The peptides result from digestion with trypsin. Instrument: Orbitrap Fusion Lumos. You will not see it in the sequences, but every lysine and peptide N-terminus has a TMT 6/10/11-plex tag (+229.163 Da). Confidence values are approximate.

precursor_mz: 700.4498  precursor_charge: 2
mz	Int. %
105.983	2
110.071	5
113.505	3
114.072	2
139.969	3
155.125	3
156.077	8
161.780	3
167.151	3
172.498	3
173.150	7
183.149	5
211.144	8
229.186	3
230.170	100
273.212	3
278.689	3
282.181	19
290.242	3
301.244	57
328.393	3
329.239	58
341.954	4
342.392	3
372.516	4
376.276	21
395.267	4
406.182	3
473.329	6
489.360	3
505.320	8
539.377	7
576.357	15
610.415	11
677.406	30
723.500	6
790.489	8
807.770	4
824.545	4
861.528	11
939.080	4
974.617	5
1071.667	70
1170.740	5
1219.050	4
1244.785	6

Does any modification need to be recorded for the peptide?
No, nothing to report.

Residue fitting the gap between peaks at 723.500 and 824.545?
The step is 101.045; threonine (T) has residue mass 101.048 and matches it.

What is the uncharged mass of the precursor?
1398.885 Da, i.e. (m/z − 1.00728) × 2.

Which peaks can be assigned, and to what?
{"376.276": "y1", "505.320": "y2", "576.357": "y3", "677.406": "y4", "790.489": "y5", "861.528": "y6", "974.617": "y7", "1071.667": "y8", "329.239": "b1", "539.377": "b3", "610.415": "b4", "723.500": "b5", "824.545": "b6", "301.244": "a1", "183.149": "int(PL-CO)", "211.144": "int(PL)", "282.181": "int(PLA)", "395.267": "int(PLAI)", "230.170": "whole tag"}

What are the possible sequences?
VPLAITAEK
Certainty: 99%

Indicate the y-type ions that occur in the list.
y1, y2, y3, y4, y5, y6, y7 and y8.